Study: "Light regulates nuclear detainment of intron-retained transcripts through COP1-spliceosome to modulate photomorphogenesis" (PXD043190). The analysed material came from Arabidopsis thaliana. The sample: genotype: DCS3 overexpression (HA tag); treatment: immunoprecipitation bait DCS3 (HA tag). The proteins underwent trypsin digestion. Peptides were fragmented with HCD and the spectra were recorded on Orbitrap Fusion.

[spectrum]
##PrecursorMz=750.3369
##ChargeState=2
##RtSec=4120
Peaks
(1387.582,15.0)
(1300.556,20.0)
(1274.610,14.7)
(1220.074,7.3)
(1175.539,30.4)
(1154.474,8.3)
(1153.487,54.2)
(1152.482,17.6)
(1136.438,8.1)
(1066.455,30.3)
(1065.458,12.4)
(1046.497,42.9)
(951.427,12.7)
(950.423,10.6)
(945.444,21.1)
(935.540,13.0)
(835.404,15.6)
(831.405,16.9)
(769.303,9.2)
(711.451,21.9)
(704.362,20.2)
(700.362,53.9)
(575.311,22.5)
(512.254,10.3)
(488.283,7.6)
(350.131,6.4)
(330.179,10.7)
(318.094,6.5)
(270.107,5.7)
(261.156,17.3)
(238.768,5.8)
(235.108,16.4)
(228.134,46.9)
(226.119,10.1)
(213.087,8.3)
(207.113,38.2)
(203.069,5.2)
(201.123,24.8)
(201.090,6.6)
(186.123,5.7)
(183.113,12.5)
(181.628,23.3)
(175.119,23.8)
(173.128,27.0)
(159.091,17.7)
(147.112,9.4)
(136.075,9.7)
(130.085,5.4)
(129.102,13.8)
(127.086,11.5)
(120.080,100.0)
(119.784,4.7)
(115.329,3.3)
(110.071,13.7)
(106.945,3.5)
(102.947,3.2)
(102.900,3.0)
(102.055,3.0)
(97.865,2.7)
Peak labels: Imm-E 102.06 | Imm-F 120.08 | y1-18 129.10 | y1-17 130.09 | y1 147.11 | a2 173.13 | b2-18 183.11 | b2 201.12 | y2 261.16 | int(SDD) 318.09 | b3-18 330.18 | y4 488.28 | y5 575.31 | y6 704.36 | y7 835.40 | y8 950.42 | y8 M+1 951.43 | y9 1065.46 | y10 1152.48
Leading candidate: LSFSDDMESNLNK, 99%
Mods: none; Elemental formula: C62H98N16O25S; Share of listed intensity explained: 35%; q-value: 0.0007; Measured neutral mass: 1498.659 Da